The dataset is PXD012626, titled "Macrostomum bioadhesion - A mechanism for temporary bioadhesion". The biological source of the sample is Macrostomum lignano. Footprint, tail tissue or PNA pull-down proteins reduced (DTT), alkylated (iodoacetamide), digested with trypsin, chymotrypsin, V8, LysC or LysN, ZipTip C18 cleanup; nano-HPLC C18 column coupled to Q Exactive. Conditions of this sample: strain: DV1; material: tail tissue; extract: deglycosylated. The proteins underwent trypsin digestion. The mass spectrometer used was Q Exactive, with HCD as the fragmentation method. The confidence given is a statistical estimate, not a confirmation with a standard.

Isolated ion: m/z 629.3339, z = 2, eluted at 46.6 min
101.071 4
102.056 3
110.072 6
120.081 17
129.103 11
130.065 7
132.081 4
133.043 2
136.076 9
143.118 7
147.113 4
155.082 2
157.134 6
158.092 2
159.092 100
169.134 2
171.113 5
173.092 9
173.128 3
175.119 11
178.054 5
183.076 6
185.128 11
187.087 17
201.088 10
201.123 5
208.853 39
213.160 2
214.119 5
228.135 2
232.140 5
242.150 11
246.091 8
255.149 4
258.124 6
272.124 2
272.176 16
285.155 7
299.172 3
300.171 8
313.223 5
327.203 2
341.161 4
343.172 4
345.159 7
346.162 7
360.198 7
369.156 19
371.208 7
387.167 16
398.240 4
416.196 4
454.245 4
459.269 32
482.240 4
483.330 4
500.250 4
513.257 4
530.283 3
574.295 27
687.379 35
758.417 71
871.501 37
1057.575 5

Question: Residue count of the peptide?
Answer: 11 residues.

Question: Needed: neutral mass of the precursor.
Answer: 1256.653 Da. Working: subtract the proton mass 1.00728 from the m/z, then multiply by 2.

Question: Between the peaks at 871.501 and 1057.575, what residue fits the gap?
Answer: The gap equals 186.074 and corresponds to tryptophan (W), which has a residue mass of 186.079.

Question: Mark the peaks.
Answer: y1 +R (175.119), y2 +G (232.140), y3 +Q (360.198), y4 +V (459.269), y5 +D (574.295), y6 +I (687.379), y7 +A (758.417), y8 +L (871.501), y9 +W (1057.575), b2 +EA (201.088), b3 +W (387.167), b4 +L (500.250), y1-NH3 (158.092), y3-NH3 (343.172), b2-H2O (183.076), b3-H2O (369.156), b4-H2O (482.240), a1 (102.056), a2 (173.092), internal LA-CO (157.134), internal LA (185.128), internal VQ (228.135), internal AW (258.124), internal WL-CO (272.176), internal VQG (285.155), internal WL (300.171), internal AWL (371.208), imm Q (101.071), imm W (159.092)

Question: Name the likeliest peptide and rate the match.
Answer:
- EAWLAIDVQGR (confident)